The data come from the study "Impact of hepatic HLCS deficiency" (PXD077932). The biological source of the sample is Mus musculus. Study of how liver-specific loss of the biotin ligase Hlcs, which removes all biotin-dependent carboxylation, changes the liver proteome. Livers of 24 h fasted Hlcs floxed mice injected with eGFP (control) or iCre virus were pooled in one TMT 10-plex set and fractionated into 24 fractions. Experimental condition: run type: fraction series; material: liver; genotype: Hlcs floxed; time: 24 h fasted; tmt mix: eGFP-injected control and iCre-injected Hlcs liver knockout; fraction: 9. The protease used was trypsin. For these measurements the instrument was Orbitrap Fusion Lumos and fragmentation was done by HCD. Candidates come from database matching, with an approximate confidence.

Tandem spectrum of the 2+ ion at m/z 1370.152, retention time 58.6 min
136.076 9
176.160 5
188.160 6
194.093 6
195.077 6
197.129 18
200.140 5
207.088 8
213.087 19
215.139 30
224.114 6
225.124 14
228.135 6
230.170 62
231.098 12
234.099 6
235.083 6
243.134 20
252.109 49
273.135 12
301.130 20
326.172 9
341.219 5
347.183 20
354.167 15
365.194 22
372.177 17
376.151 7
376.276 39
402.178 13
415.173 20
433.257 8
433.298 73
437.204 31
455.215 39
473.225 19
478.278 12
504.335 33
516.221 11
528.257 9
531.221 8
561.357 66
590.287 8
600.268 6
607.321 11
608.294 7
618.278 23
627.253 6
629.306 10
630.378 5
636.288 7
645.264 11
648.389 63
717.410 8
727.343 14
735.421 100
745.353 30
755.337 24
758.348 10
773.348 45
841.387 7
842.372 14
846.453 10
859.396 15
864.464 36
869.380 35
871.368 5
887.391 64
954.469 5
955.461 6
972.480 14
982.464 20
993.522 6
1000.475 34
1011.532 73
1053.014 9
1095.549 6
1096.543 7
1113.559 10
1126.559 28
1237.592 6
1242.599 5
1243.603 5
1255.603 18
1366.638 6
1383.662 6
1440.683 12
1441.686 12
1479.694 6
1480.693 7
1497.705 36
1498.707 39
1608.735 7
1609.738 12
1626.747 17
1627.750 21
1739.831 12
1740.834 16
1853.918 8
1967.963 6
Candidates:
  EIETYHNLLEGGQEDFESSGAGK[TMT6plex] (99%)
Cleavages seen: 21 of 22 | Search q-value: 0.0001 | Organism: Homo sapiens | Order not fixed by the main ion series: E1-I2
Assigned peaks: y6+ (735.421), y2+ (433.298), y8+ (1011.532), y4+ (561.357), b7+ (887.391), y5+ (648.389), tag ion (230.170), int. HN (252.109), b6+ (773.348), y1+ (376.276), b4-H2O+ (455.215), y13+ M+1 (1498.707), y7+ (864.464), y13+ (1497.705), b7-H2O+ (869.380), b8+ (1000.475), y3+ (504.335), a6+ (745.353), a2+ (215.139), y9+ (1126.559), b6-H2O+ (755.337), b5-H2O+ (618.278), int. HNL (365.194), y14+ M+1 (1627.750), b2+ (243.134), int. YHN (415.173), int. YH (301.130), b8-H2O+ (982.464), int. ET-H2O (213.087), b4+ (473.225), y10+ (1255.603), y14+ (1626.747), b3+ (372.177), y15+ M+1 (1740.834), a7+ (859.396), b3-H2O+ (354.167), a8+ (972.480), b2-H2O+ (225.124), int. TYH (402.178), y12+ M+1 (1441.686), y15+ (1739.831), y14-H2O+ M+1 (1609.738), int. YH-CO (273.135), int. HNLL (478.278), y12+ (1440.683), int. ET (231.098), int. TYHN (516.221), y7-H2O+ (846.453), b9+ (1113.559), int. YHNL (528.257), Imm-Y (136.076), int. ETYH (531.221), y6-H2O+ (717.410), y14-H2O+ (1608.735), b9-NH3+ (1096.543), b5+ (636.288), y13-H2O+ M+1 (1480.693), a5+ (608.294), int. NL (228.135), y13-H2O+ (1479.694), int. HN-CO (224.114), y11-NH3+ (1366.638), y8-H2O+ (993.522), y11+ (1383.662), b9-H2O+ (1095.549), y10-H2O+ (1237.592), int. NLL (341.219), y5-H2O+ (630.378), b10+ M+1 (1243.603), int. NL-CO (200.140), b10+ (1242.599)